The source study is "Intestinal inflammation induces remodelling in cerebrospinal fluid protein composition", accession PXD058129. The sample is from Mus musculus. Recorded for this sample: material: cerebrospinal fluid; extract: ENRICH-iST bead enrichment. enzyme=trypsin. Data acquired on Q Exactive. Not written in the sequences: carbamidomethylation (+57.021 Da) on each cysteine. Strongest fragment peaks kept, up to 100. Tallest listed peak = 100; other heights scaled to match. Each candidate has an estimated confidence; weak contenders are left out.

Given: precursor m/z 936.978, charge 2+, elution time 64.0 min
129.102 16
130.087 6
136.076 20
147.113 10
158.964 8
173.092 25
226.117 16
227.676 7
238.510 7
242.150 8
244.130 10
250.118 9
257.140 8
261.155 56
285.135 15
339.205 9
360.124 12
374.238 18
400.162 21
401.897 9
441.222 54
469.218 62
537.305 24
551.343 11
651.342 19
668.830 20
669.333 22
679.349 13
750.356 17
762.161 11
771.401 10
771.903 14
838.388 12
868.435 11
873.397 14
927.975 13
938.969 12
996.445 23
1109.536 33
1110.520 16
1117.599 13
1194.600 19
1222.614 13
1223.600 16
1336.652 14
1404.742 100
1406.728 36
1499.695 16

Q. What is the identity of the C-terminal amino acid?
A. K, that is, lysine.

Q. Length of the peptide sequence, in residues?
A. Residues: 16.

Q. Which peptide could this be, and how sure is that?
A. PSFHPLSDDLINYINK
Reliability: firm, 99%

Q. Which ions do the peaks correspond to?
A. 147.113 y1, 261.155 y2, 374.238 y3, 537.305 y4, 651.342 y5, 1194.600 y10, 1404.742 y12, 771.401 y13 2+, 469.218 b4, 679.349 b6, 996.445 b9, 1109.536 b10, 1222.614 b11, 1336.652 b12, 668.830 b12 2+, 1499.695 b13, 750.356 b13 2+, 129.102 y1-H2O, 130.087 y1-NH3, 244.130 y2-NH3, 441.222 a4, 927.975 p-H2O 2+, 257.140 int FH-CO, 285.135 int FH, 136.076 imm Y, 669.333 b12 2+ isotope, 771.903 y13 2+ isotope

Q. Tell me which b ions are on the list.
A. b4, b6, b9, b10, b11, b12 and b13.

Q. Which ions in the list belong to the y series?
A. y1, y2, y3, y4, y5, y10, y12 and y13.

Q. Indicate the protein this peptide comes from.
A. Cathepsin B (Ctsb, P10605), residues 21 to 36.

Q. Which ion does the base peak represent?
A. The peak at m/z 1404.742 is the ion y12, which here means the last 12 residues (PLSDDLINYINK), charge 1+.